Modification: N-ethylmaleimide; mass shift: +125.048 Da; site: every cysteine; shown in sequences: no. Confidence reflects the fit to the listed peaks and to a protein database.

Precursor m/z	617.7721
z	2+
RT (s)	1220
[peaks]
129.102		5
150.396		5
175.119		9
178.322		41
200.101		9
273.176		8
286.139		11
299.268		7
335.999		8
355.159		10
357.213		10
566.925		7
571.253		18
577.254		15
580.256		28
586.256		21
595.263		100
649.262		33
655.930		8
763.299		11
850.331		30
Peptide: VADVSNPDDM[Oxidation]R
Confidence in the match: 0.99
Formula: C48H79N15O21S | Monoisotopic mass: 1233.5296 Da | Explained intensity: 24% | Cleavages seen: 5 of 10 | From protein: Short-chain dehydrogenase (FGENESH: predicted gene_3.544, A0A0K3CC86) | Position in protein: 72-82 | Protein's organism: Rhodotorula toruloides | Residues the ladder does not order: V1-D3, P7-M10
Ion assignments: y1 175.119, b3 286.139, y5 649.262, y6 763.299, y7 850.331

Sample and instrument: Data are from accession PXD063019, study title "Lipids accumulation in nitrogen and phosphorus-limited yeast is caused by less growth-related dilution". The study covers Yarrowia lipolytica and Rhodotorula toruloides. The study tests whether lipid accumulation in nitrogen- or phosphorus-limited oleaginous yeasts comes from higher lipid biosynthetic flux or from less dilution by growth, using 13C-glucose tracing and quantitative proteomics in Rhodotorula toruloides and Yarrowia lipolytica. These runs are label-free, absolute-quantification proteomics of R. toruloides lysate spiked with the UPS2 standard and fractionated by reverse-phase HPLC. The sample: strain: IFO0880; material: cells; method: label-free data-dependent acquisition, Orbitrap Fusion Lumos. Peptides were produced with trypsin as the protease. Acquired with HCD fragmentation.